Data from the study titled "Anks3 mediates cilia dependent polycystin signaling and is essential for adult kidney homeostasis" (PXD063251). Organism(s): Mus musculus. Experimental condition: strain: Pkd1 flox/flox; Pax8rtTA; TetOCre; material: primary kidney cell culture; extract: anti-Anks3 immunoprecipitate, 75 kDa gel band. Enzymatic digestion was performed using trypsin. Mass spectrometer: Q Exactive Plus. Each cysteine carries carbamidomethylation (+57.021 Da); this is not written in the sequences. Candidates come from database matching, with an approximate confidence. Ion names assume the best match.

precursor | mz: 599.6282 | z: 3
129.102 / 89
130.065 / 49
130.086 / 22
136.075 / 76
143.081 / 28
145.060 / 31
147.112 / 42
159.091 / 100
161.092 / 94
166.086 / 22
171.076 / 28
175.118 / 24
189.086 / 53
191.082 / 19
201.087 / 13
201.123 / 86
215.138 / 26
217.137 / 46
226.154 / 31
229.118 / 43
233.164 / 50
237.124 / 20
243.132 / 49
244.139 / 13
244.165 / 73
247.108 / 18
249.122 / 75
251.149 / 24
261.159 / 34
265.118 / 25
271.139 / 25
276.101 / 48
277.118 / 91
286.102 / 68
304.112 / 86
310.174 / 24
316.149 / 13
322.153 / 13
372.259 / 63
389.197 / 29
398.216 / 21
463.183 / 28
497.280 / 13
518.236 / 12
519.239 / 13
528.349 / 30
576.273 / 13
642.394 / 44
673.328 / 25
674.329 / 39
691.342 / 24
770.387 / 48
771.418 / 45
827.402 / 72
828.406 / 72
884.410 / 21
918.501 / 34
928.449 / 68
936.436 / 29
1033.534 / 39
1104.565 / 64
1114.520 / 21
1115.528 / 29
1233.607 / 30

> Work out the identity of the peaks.
147.112	y1+ +K
244.165	y2+ +P
372.259	y3+ +K
528.349	y5+ +GV
642.394	y6+ +N
918.501	y8+ +FE
1033.534	y9+ +D
1104.565	y10+ +A
1233.607	y11+ +E
189.086	b2+ +TS
304.112	b3+ +D
129.102	y1-H2O+
130.086	y1-NH3+
226.154	y2-H2O+
171.076	b2-H2O+
286.102	b3-H2O+
161.092	a2+
271.139	internal NGV
316.149	internal SDI
463.183	internal FEAD

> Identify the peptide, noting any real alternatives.
TSDIFEADFENGVKPK
Assignment confidence: 99%
Likely co-fragmented peptide: SGMIEYWTGPPHEYK/3 at m/z 598.94, with b2+ 145.060, b3+ 276.101, y2+ 310.174, y4+ 576.273, y5+ 673.328, y7+ 827.402, y8+ 928.449